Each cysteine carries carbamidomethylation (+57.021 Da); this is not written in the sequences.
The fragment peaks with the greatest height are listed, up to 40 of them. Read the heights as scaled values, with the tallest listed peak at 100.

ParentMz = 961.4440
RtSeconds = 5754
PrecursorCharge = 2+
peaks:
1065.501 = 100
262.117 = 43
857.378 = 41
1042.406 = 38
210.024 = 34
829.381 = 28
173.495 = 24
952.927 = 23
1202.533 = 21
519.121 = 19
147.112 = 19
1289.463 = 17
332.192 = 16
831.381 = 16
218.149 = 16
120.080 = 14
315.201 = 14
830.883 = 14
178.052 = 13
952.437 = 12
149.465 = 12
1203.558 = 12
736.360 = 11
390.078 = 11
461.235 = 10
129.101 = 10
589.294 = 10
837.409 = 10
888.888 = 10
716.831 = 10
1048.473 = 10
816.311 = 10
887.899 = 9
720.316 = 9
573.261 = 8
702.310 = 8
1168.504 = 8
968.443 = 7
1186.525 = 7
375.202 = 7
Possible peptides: {"FNLDTEHPMTFQENAK": "99%"}
Monoisotopic mass: 1920.8676 Da; Precursor error: +3.0 ppm; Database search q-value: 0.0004; Precursor neutral mass: 1920.873 Da
Identified fragments:
120.080 immonium F
129.101 y1-H2O
147.112 y1
218.149 y2
262.117 b2
332.192 y3
375.202 b3
461.235 y4
573.261 b5-H2O
589.294 y5
702.310 b6-H2O
716.831 y12++
720.316 b6
736.360 y6
829.381 a7
830.883 y14++
831.381 y14++ 13C
837.409 y7
857.378 b7
887.899 y15++
952.437 precursor-H2O++
952.927 precursor-NH3++
968.443 y8
1048.473 y9-NH3
1065.501 y9
1168.504 b10-H2O
1186.525 b10

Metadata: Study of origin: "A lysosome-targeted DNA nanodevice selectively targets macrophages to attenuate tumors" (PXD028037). The specimen is from Mus musculus. The sample was digested using trypsin. The instrument was Orbitrap Fusion Lumos, and the fragmentation method was HCD.